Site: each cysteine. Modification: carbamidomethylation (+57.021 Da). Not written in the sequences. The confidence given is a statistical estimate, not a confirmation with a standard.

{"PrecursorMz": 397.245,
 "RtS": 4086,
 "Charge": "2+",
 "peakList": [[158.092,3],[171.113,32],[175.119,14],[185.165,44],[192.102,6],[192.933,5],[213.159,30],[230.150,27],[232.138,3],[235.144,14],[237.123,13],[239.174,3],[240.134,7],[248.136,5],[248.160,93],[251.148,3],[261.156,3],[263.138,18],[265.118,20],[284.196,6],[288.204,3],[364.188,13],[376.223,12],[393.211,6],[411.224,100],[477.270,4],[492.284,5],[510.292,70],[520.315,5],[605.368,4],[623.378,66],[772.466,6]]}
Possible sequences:
#1 GLIVYTK (confidence 98%)
Molecular formula: C38H64N8O10
Monoisotopic mass: 792.4745 Da
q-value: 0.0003
Protein match: Probable carboxyl-terminal protease (PA5134, Q9HU50)
Organism: Pseudomonas aeruginosa
Precursor neutral mass: 792.475 Da
Marked peaks: 171.113 b2; 185.165 IV-CO internal; 213.159 IV internal; 230.150 y2-H2O; 235.144 VY-CO internal; 237.123 YT-CO internal; 248.160 y2; 263.138 VY internal; 265.118 YT internal; 284.196 b3; 364.188 VYT internal; 376.223 IVY internal; 393.211 y3-H2O; 411.224 y3; 477.270 IVYT internal; 492.284 y4-H2O; 510.292 y4; 605.368 y5-H2O; 623.378 y5

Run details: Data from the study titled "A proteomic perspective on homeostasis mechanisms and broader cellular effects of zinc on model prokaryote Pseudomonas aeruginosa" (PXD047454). The sample was obtained from Pseudomonas aeruginosa PAO1. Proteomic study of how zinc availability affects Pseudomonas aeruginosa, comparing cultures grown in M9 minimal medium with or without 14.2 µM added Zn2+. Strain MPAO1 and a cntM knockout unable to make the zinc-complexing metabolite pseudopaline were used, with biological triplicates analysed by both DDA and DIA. Sample details: material: cells; medium: M9 minimal medium; time: 16 h (mid-log phase). Digestion enzyme: trypsin. The data come from Q Exactive.